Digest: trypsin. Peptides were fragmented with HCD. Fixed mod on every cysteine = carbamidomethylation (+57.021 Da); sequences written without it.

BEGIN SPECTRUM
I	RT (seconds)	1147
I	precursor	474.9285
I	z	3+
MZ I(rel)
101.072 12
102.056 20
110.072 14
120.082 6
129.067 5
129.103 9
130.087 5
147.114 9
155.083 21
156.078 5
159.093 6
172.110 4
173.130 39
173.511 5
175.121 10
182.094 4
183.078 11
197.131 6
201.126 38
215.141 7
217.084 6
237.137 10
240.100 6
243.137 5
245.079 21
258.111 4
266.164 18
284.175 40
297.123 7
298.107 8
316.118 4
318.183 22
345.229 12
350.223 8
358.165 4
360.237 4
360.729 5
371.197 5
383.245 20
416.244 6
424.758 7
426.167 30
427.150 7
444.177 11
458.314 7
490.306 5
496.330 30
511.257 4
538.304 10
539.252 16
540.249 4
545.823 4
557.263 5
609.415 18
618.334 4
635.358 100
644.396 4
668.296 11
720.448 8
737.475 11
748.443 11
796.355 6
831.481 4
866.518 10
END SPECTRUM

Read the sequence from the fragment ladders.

Precursor m/z = 474.9285, charge = 3+, neutral mass = 1421.764 Da.

With water plus a proton (19.018) as the starting point, the y ladder from the C-terminus reads:
y1 147.114: +128.096 = K
y2 284.175: +137.061 = H
y3 383.245: +99.070 = V
y4 496.330: +113.085 = L/I
y5 609.415: +113.085 = L/I
y6 737.475: +128.060 = Q
y7 866.518: +129.043 = E
What is left from the last y ion to MH+: 556.25 = unidentified residues

b ladder (N-terminus first), start = proton (1.007):
b ion 444.177: +443.170 = unidentified residues
b ion 557.263: +113.086 = L/I

Result: [443.170]LEQLLVHK, incomplete where a mass is shown. Any L could be I.

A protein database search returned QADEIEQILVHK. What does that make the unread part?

443.170: QADE, 443.165 by calculation
The peptide's calculated mass is 1421.751 Da.

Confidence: 99%
Assignments:
mz,ion
284.175,y2
496.330,y4
426.167,b4-H2O
245.079,internal DE
102.056,imm. E
383.245,y3
609.415,y5
266.164,y2-H2O
539.252,b5-H2O
110.072,imm. H
101.072,a1
444.177,b4
737.475,y6
668.296,b6-H2O
183.078,b2-NH3
866.518,y7
237.137,internal VH
147.114,y1
129.103,y1-H2O
720.448,y6-NH3
298.107,b3-NH3
350.223,internal LVH
215.141,internal EI-CO
297.123,b3-H2O
424.758,y7-H2O++
427.150,b4-NH3
796.355,b7-H2O
217.084,internal DE-CO
240.100,internal EQ-H2O
490.306,y8++
557.263,b5
243.137,internal EI
130.087,y1-NH3
360.729,y6-NH3++
371.197,internal IEQ
258.111,internal EQ
172.110,a2
358.165,internal DEI
316.118,internal ADE
182.094,b2-H2O
545.823,y9-H2O++